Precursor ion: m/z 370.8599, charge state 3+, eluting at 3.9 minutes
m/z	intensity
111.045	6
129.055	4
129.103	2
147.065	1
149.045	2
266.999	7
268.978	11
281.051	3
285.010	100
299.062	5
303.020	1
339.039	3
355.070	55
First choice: KVVDNGGHER
Assignment confidence: 60%
Measured neutral mass: 1109.558 Da
Interpreted peaks: none made

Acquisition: The material is from Mus musculus. Sample conditions: strain: C57BL/6J; material: isolated lung alveolar type 2 cells; genotype: Sftpc I73T knock-in with Emc3 deletion in AT2 cells (I73T/CreERT;Emc3 flox/flox). Cleavage enzyme: trypsin. Instrument: Q Exactive HF (fragmentation by HCD).